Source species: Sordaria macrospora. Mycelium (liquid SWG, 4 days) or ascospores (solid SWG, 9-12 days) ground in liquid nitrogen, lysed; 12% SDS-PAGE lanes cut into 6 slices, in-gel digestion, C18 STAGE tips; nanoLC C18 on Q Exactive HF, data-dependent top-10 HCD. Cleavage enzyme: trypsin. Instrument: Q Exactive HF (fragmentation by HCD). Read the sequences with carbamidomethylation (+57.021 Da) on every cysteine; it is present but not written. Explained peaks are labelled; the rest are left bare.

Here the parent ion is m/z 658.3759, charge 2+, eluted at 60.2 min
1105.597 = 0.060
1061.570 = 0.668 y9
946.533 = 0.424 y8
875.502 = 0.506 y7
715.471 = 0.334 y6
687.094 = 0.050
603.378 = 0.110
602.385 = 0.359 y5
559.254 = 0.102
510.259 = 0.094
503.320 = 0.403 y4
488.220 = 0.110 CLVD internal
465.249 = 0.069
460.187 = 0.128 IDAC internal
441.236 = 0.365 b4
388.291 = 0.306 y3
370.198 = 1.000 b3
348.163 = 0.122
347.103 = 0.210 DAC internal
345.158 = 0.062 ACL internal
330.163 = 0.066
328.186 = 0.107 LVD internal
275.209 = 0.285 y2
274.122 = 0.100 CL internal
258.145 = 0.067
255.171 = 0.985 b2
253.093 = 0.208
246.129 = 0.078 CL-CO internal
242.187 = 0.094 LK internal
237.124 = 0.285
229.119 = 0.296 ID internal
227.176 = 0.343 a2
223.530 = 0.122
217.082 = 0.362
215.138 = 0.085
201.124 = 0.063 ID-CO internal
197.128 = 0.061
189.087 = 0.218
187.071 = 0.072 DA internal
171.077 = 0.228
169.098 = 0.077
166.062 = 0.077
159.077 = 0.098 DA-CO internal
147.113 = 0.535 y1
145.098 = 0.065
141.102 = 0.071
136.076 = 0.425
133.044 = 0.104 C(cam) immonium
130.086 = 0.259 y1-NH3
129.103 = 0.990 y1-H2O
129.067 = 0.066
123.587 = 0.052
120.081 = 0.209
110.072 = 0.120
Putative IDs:
- [Formyl]-LIDACLVDLKK [probable]
Modified residues: formylation on the N-terminus | Formula: C58H102N14O18S | Theoretical neutral mass: 1314.7217 Da | Precursor mass error: +11.8 ppm | Share of listed intensity explained: 73% | Backbone bonds with an ion: 9 of 10 | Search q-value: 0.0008 | Protein: Malate dehydrogenase (SMACR_08400, A0A8S8ZBS2) | Protein's organism: Sordaria macrospora | Residues the ladder does not order: L1-I2